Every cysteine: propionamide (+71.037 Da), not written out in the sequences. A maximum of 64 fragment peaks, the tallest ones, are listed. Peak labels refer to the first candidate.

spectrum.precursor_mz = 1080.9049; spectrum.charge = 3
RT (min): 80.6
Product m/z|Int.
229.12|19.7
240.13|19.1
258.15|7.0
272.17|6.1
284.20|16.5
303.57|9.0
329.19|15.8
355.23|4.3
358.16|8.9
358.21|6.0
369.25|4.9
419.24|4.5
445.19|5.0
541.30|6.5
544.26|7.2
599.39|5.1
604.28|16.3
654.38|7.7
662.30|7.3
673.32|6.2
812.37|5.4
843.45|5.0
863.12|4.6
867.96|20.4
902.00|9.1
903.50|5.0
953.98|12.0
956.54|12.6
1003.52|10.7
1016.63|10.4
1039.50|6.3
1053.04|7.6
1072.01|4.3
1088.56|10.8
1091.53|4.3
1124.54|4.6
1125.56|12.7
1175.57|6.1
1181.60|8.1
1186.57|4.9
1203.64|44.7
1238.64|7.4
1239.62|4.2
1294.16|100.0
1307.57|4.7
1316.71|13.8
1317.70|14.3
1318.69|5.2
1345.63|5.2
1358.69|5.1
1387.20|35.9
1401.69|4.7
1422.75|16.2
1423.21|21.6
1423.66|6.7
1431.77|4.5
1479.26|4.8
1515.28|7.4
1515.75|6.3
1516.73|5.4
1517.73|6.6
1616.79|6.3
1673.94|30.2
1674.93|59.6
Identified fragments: 1294.16 -> y23^2; 1387.20 -> y25^2; 867.96 -> y15^2; 240.13 -> int. ASV-H2O; 284.20 -> b3; 1317.70 -> b25^2; 953.98 -> y17^2; 1088.56 -> y20^2; 1003.52 -> y18^2; 1181.60 -> y21^2; 654.38 -> b7; 1053.04 -> y19^2; 258.15 -> int. ASV; 1358.69 -> y24^2; 903.50 -> y8; 1479.26 -> y27^2
Leading candidate: VLALAGEPQWAVVGDTFPVGCRPQASVVFR
How sure: fairly confident, 90%
Mods: only the fixed ones | Chemical formula: C148H230N40O40S | Calculated monoisotopic mass: 3239.6914 Da | Matched intensity: 37% | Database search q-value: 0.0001 | Precursor neutral mass: 3239.693 Da | Residues whose order the peaks leave open: V1-A3, L4-A5, P8-Q9, G14-D15, T16-R22, P23-A25, S26-R30
Probable second peptide in the scan: DLEKPFLLPVESVYSIPGR, 2+, precursor 1080.09. Ions: 229.12 -> b2; 329.19 -> y3; 358.16 -> b3; 843.45 -> b7; 1203.64 -> y11; 1316.71 -> y12

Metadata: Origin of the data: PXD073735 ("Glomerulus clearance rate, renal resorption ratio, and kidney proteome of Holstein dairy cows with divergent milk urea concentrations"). The sample is from Bos taurus. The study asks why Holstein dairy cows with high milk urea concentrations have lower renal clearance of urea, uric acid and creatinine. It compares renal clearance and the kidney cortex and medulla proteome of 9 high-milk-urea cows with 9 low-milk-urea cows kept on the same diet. Experimental condition: strain: German Holstein; material: kidney cortex and medulla; medium: total mixed ration, 15% crude protein. Digest: trypsin. Instrument | Q Exactive HF.